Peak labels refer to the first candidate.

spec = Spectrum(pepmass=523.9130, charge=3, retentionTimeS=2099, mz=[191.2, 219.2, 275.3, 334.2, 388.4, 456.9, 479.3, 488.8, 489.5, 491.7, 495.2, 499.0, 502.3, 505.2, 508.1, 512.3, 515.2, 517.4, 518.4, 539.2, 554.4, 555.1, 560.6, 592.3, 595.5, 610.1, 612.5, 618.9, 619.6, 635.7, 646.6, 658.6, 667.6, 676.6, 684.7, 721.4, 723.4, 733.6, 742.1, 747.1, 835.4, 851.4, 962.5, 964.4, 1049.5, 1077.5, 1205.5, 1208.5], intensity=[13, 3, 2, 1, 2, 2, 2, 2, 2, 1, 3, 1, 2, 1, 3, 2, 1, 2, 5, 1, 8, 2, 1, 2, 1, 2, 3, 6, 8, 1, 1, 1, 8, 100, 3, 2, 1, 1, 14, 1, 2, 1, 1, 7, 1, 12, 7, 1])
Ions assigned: y9(2+) at 554.4 | y10(2+) +E at 618.9 | y11(2+) +D at 676.6 | y12(2+) +M at 742.1 | y12(3+) at 495.2 | b2 +SM at 219.2 | y10-H2O(2+) at 610.1 | y11-H2O(2+) at 667.6 | a2 at 191.2
Proposed peptides:
* SMDEMRSSEELKK (almost certain, 99%)
Mods: none | Molecular formula: C62H108N18O25S2 | Mass error: -0.2 ppm | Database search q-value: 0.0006 | From protein: Myoglobin (MB, A0A6J0T7B6) | Location: 52-64 | Organism: Pogona vitticeps | Stretches of unproven order: M5-K13

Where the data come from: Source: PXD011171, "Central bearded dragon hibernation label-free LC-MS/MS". The specimen is from Pogona vitticeps. Enzyme: trypsin. Instrument | Orbitrap Fusion Lumos. The fragment scans are low resolution (about ±0.5 m/z).